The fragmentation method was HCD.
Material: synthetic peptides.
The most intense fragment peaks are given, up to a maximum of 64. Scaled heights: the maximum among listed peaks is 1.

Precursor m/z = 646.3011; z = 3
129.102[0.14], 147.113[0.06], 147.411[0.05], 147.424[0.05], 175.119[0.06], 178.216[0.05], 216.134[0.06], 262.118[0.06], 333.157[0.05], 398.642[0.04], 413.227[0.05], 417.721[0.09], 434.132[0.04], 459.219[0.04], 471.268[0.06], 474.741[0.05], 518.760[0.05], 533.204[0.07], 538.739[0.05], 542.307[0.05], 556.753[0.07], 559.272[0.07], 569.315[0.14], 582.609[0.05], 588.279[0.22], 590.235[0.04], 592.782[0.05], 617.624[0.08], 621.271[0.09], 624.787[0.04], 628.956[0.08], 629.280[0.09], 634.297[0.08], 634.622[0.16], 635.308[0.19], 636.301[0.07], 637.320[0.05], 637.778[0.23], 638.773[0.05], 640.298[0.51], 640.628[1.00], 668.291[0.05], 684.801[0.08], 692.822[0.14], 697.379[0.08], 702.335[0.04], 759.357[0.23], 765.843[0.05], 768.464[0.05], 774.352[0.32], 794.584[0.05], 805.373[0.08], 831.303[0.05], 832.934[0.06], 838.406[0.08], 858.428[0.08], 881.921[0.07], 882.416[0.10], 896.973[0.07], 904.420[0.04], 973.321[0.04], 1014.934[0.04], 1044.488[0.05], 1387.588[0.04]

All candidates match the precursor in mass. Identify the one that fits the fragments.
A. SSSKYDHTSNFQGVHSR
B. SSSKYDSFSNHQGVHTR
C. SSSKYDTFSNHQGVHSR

Candidate B. The counts of b and y ions that match are 7 for A, 13 for B and 7 for C.

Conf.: very strong
Fragment assignments: 640.628 precursor-NH3+++, 640.298 precursor-H2O+++, 774.352 y13++, 588.279 y15+++, 635.308 y11++, 569.315 y5, 692.822 y12++, 882.416 y15++ 13C, 417.721 y7++, 697.379 y6, 838.406 y14++, 684.801 b12++, 559.272 y14+++, 881.921 y15++, 216.134 int SK, 175.119 y1, 413.227 y3, 474.741 y8++, 765.843 y13-NH3++, 668.291 b6